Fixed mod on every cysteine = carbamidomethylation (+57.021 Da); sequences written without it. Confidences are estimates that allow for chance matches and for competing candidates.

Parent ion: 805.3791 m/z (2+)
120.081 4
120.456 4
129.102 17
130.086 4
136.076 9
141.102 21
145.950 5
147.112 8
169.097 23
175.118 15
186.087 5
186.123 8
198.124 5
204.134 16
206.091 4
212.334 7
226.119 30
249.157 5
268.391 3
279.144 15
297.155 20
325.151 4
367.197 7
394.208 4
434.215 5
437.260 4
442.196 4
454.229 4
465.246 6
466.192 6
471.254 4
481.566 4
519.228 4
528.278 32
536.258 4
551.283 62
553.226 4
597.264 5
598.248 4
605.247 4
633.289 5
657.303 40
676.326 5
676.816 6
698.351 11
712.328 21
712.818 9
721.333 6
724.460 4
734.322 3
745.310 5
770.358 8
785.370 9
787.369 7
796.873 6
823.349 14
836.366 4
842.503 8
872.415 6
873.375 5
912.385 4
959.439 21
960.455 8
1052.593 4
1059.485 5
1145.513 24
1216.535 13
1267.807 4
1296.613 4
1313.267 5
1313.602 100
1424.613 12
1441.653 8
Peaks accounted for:
y1	147.11
y2	204.13
y3	367.20
y4	454.23
y5	551.28
y6	698.35
y8	872.42
y9	959.44
y11	1145.51
y12	1216.54
y13	1313.60
y13 2+	657.30
y14	1441.65
y14 2+	721.33
b2	169.10
b3	297.16
b4	394.21
b5	465.25
y1-H2O	129.10
y1-NH3	130.09
y2-H2O	186.12
y14-H2O 2+	712.33
y14-NH3 2+	712.82
b3-H2O	279.14
a2	141.10
precursor-NH3 2+	796.87
int. PQ-CO	198.12
int. PQ	226.12
int. PAGES	442.20
imm(F)	120.08
imm(Y)	136.08
Match: APQPAGESSSFPSYGK 0.99
Monoisotopic mass: 1608.7420 Da
Mass error: +1.0 ppm
Source protein: Protein PLASTID TRANSCRIPTIONALLY ACTIVE 12, chloroplastic (PTAC12, F4IHY7)
Residues: 127-142
Species: Arabidopsis thaliana
Order not fixed by the main ion series: A1-P2, G6-E7

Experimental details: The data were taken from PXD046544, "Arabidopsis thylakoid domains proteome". The sample under study is from Arabidopsis thaliana. Conditions of this sample: strain: Col-0; genotype: wild type; material: thylakoid grana fraction. Enzyme used for proteolysis: trypsin. Measured on Q Exactive (HCD).